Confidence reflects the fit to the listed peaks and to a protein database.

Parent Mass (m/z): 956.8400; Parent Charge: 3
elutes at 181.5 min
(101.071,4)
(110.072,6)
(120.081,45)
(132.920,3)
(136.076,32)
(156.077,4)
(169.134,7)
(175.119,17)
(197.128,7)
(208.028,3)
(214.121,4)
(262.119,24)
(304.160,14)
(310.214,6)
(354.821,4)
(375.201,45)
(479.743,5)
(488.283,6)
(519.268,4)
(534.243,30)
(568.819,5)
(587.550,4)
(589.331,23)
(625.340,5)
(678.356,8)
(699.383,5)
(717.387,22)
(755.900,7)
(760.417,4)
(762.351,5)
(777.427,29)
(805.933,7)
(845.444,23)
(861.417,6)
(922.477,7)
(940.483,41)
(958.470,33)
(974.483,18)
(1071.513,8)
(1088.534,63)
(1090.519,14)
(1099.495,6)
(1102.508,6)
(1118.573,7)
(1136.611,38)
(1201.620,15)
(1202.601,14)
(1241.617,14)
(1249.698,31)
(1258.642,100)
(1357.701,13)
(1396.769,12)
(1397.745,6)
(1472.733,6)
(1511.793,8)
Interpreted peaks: 1258.642 -> y11, 1088.534 -> y9, 375.201 -> y3, 120.081 -> imm F, 940.483 -> b8, 1136.611 -> b10, 136.076 -> imm Y, 1249.698 -> b11, 777.427 -> b7, 845.444 -> y7, 589.331 -> y5, 717.387 -> y6, 974.483 -> y8, 175.119 -> y1, 1201.620 -> y10, 304.160 -> y2, 1241.617 -> y11-17, 1357.701 -> y12, 1396.769 -> b12, 1511.793 -> b13, 678.356 -> b6, 1071.513 -> y9-17, 197.128 -> internal-PV, 169.134 -> internal-PV-28, 805.933 -> b14^2+, 922.477 -> b8-18, 110.072 -> imm H, 488.283 -> y4, 310.214 -> internal-PVL, 1472.733 -> y13, 625.340 -> b11^2+, 699.383 -> y6-18, 568.819 -> b10^2+, 519.268 -> b9^2+, 101.071 -> imm Q
Interpretation: EGQLLHVYPVLFN(deam)VGINEQQTLAER - 90%; EGQLLHVYPVLFNVGINEQQTLAER with an M+1 precursor - 5%
PTMs: deamidation on N13
Molecular formula: C129H202N34O40
Precursor mass error: +5.7 ppm
Cleavages seen: 19 of 24
Organism: Homo sapiens
Neutral mass: 2867.498 Da
Order not shown by the fragments: E1-H6

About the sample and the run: The sample is from Homo sapiens. Sample conditions: strain: MCF7; material: cell line. Cleavage enzyme: trypsin. Peptide fragmentation: HCD.